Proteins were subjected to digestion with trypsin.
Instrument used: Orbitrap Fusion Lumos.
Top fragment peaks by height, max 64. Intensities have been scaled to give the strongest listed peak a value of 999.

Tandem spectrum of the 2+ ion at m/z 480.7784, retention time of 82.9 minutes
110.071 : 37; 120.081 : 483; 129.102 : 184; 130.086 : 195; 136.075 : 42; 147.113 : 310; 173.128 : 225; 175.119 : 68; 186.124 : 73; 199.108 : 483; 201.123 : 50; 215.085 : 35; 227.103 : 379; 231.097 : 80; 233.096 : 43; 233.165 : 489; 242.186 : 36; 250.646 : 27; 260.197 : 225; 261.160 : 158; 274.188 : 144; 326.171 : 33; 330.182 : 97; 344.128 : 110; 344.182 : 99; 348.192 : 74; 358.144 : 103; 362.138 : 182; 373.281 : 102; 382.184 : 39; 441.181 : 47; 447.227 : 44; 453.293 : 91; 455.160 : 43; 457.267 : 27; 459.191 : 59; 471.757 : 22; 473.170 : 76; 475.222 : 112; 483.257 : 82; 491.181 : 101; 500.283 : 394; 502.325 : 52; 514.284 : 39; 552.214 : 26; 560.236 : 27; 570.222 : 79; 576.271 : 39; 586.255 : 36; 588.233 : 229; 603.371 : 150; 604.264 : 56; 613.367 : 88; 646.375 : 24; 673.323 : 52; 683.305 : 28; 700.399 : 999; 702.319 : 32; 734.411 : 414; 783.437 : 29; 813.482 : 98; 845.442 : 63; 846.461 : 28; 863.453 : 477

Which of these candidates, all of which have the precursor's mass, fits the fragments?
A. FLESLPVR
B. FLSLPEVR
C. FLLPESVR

Option B.

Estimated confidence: 99%
Peak annotations:
immonium F	120.081
y(1)	175.119
a(2)	233.165
y(4)(2+)	250.646
b(2)	261.160
y(2)	274.188
PEV internal	326.171
b(3)-H2O	330.182
b(3)	348.192
y(4)-NH3	483.257
y(4)	500.283
y(5)	613.367
y(6)	700.399
y(7)	813.482